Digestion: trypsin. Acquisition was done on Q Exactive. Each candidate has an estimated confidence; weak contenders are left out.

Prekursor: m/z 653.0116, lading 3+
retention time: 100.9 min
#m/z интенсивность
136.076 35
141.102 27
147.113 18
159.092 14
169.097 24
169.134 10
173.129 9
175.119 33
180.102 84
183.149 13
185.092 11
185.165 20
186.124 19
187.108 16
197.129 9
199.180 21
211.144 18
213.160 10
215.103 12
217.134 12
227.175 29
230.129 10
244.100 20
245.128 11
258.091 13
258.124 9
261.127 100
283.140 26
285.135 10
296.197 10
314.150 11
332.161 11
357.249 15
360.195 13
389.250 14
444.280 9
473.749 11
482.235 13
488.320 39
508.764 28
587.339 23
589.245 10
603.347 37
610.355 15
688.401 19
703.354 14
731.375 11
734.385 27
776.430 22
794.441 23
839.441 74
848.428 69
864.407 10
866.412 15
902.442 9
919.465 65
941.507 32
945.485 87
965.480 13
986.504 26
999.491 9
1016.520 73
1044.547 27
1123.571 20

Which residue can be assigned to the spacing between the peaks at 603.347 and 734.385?
With a residue mass of 131.040, methionine (M) matches the gap of 131.038.

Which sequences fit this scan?
VDGKPLPSFPANMDVLTR
Match confidence: 99%
Lower-ranked matches: none found

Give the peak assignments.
{"1016.520": "y9", "848.428": "y7", "919.465": "y8", "488.320": "y4", "603.347": "y5", "175.119": "y1", "941.507": "b9", "508.764": "y9^2+", "734.385": "y6", "283.140": "internal-PAN", "794.441": "b8", "776.430": "b8-H2O", "186.124": "y3-H2O^2+", "187.108": "a2", "610.355": "b6", "389.250": "y3", "215.103": "b2", "332.161": "internal-PSF", "314.150": "internal-PSF-H2O", "999.491": "y9-NH3", "902.442": "y8-NH3"}